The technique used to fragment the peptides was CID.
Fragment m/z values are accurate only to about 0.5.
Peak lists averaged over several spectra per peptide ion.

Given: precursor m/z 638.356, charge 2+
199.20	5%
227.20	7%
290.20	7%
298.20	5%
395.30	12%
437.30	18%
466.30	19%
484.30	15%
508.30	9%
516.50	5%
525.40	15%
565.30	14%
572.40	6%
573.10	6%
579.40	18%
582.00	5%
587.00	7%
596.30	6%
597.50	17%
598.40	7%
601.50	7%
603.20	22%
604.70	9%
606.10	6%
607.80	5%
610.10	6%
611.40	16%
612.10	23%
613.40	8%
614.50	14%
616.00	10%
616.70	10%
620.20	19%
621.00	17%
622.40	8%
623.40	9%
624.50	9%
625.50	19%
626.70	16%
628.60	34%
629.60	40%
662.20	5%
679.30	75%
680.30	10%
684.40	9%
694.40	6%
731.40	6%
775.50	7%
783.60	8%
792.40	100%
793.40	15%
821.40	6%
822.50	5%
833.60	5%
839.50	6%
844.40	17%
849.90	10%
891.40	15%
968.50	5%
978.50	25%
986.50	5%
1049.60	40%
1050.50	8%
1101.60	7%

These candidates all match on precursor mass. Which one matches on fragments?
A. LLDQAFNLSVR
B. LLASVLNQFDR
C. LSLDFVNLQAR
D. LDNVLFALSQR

B, LLASVLNQFDR. Ion matches (b and y): 5 for A, 17 for B, 3 for C and 2 for D.

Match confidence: 0.99
Fragment matches: {"y2": 290.20, "y3": 437.30, "y4": 565.30, "y5": 679.30, "y6": 792.40, "y7": 891.40, "y8": 978.50, "y9": 1049.60, "y9^2": 525.40, "y10^2": 582.00, "b2": 227.20, "b3": 298.20, "b5": 484.30, "b6": 597.50, "b8": 839.50, "b9": 986.50, "b10": 1101.60, "y5-NH3": 662.20, "b5-H2O": 466.30, "b6-H2O": 579.40, "b7-NH3": 694.40, "b8-H2O": 821.40, "b9-H2O": 968.50, "a2": 199.20, "precursor-H2O^2": 629.60, "b6+i": 598.40, "y5+i": 680.30, "y6+i": 793.40, "y9+i": 1050.50}